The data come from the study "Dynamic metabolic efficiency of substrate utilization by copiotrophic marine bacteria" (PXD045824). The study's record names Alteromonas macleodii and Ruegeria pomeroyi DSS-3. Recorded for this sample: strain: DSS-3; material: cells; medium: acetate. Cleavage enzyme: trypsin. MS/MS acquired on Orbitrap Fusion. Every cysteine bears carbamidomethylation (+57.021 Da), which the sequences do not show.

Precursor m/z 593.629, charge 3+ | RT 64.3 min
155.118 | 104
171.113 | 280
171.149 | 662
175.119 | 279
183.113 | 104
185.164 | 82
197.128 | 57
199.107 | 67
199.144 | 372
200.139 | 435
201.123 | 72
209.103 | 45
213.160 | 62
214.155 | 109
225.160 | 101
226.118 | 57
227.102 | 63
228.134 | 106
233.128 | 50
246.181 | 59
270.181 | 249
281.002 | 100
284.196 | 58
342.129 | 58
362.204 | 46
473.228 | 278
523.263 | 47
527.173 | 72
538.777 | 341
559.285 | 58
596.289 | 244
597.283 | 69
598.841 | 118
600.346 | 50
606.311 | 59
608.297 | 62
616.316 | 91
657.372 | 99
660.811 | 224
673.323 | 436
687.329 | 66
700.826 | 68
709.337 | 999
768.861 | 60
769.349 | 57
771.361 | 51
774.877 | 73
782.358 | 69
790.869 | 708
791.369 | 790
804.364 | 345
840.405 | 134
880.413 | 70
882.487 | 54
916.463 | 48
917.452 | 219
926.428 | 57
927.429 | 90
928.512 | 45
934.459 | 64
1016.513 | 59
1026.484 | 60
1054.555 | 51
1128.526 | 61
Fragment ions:
175.119	y(1)
600.346	y(5)
657.372	y(6)
1054.555	y(10)
596.289	y(11) 2+
660.811	y(12) 2+
709.337	y(13) 2+
473.228	y(13) 3+
790.869	y(14) 2+
840.405	y(15) 2+
199.144	b(2)
362.204	b(3)
700.826	y(13)-NH3 2+
782.358	y(14)-NH3 2+
171.149	a(2)
527.173	int YPED[Cation:Na]
791.369	y(14) 2+ 13C
Leading candidate: VVYPEDATPQGPVQTR + a sodium ion in place of a proton (+21.982 Da) (site open)
How sure: 90%
Other candidates: none close
Measured neutral mass: 1777.865 Da